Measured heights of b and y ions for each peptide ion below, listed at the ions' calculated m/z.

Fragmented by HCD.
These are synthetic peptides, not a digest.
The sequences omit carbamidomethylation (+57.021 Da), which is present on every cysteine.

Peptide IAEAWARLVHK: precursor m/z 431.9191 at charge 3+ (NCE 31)
147.113 23 y1
185.128 23 b2
284.172 23 y2
314.171 2 b3
383.240 2 y3
399.716 2 b7²⁺
455.275 10 y7²⁺
490.793 22 y8²⁺
496.324 1 y4
555.314 50 y9²⁺
590.833 100 y10²⁺
652.425 3 y5
723.462 8 y6
909.542 5 y7
980.579 5 y8

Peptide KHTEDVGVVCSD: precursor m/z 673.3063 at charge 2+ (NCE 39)
134.045 51 y1
221.077 100 y2
266.161 67 b2
355.677 4 b6²⁺
367.209 12 b3
381.107 83 y3
384.188 12 b7²⁺
433.722 10 b8²⁺
480.176 3 y4
483.256 1 b9²⁺
496.251 10 b4
611.278 24 b5
710.347 30 b6
767.368 76 b7
866.437 90 b8
965.505 23 b9
1125.536 1 b10

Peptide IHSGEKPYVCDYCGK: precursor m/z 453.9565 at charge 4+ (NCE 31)
147.113 48 y1
204.134 37 y2
251.150 76 b2
338.182 11 b3
364.165 100 y3
456.732 64 b8²⁺
506.267 68 b9²⁺
524.246 17 b5
527.228 53 y4
586.282 6 b10²⁺
642.255 50 y5
643.795 27 b11²⁺
652.341 11 b6
802.286 20 y6